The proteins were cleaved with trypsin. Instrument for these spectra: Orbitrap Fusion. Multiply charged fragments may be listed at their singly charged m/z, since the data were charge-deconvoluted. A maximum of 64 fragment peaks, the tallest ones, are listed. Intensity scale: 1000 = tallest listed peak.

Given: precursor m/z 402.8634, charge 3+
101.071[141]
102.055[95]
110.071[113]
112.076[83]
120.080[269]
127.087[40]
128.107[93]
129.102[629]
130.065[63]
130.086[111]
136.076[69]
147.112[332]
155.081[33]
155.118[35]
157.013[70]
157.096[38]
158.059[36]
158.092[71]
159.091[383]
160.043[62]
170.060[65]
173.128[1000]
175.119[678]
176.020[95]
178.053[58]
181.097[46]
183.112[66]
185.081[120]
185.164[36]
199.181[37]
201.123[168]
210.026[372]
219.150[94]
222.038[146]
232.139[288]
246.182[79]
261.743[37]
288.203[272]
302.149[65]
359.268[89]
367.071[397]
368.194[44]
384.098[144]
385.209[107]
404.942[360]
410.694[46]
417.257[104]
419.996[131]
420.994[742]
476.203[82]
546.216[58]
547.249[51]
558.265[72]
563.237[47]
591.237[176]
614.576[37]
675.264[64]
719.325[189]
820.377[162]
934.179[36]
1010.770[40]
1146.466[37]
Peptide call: TVWTKDEDGR (prob. 0.99)
Chemical formula: C51H79N15O19 | Calculated mass: 1205.5677 Da | Error: +0.6 ppm | Explained intensity: 35% | Cleavages seen: 7 of 9 | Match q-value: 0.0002 | Neutral mass: 1205.568 Da | Order not shown by the fragments: T1-V2, E7-D8
Marked peaks:
* 102.055 = immonium E
* 158.092 = y(1)-NH3
* 159.091 = immonium W
* 173.128 = a(2)
* 175.119 = y(1)
* 183.112 = b(2)-H2O
* 201.123 = b(2)
* 232.139 = y(2)
* 410.694 = y(7)(2+)
* 476.203 = y(4)
* 591.237 = y(5)
* 719.325 = y(6)
* 820.377 = y(7)